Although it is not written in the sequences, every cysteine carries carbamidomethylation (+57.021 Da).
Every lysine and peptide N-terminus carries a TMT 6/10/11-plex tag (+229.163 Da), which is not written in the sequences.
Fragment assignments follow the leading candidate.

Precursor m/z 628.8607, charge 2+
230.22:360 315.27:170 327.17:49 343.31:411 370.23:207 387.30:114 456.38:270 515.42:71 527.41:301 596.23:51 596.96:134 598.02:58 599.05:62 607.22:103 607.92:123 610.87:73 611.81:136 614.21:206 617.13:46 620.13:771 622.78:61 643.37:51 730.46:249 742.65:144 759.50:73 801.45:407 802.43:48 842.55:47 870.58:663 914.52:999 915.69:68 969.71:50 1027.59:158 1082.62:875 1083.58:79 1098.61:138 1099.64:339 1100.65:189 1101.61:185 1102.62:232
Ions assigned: 387.30 y3, 515.42 y4, 643.37 y5, 730.46 y6, 801.45 y7, 914.52 y8, 343.31 b1, 456.38 b2, 527.41 b3, 742.65 b5, 870.58 b6, 1082.62 b8, 370.23 y3-NH3, 315.27 a1, 842.55 a6, 620.13 p-H2O++, 802.43 y7 isotope, 915.69 y8 isotope, 1083.58 b8 isotope
First choice: ILASQQPDR (confidence 0.99)
Formula: C51[13C]4H94N15[15N]O17
Cleavages seen: 7 of 8
Protein match: Spatacsin (SPG11, Q96JI7)
Residues: 2023-2031
Measured neutral mass: 1255.707 Da

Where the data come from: This sample is of Homo sapiens origin. Proteins were digested with trypsin. Fragmentation by CID; spectra measured on Orbitrap Fusion Lumos. Fragment m/z values are accurate only to about 0.5.